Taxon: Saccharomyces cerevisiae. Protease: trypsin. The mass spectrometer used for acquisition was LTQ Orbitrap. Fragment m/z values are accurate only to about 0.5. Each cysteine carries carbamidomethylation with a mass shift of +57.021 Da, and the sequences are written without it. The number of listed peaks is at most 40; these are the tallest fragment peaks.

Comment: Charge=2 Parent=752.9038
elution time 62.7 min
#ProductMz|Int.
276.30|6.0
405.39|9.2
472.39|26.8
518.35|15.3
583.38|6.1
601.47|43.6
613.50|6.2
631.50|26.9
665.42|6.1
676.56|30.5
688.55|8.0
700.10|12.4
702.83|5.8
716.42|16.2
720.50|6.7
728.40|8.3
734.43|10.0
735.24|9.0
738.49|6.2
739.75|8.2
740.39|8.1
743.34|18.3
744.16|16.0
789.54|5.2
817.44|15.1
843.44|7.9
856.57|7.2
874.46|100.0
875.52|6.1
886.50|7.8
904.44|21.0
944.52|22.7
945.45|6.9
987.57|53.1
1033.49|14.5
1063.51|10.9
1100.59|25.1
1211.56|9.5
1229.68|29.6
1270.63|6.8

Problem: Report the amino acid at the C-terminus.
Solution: Arginine [R].

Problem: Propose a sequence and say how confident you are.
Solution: FKEILGTDEPTVR
P(correct): 99%

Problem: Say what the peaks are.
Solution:
| m/z | ion |
|---|---|
| 472.39 | y4 |
| 601.47 | y5 |
| 716.42 | y6 |
| 817.44 | y7 |
| 874.46 | y8 |
| 987.57 | y9 |
| 1100.59 | y10 |
| 1229.68 | y11 |
| 276.30 | b2 |
| 405.39 | b3 |
| 518.35 | b4 |
| 631.50 | b5 |
| 688.55 | b6 |
| 789.54 | b7 |
| 904.44 | b8 |
| 1033.49 | b9 |
| 583.38 | y5-H2O |
| 856.57 | y8-H2O |
| 613.50 | b5-H2O |
| 886.50 | b8-H2O |
| 875.52 | y8 iso1 |

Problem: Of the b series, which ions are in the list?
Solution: b2, b3, b4, b5, b6, b7, b8 and b9.

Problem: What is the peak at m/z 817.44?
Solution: The ion y7 accounts for m/z 817.44: the last 7 residues (TDEPTVR), charge 1+.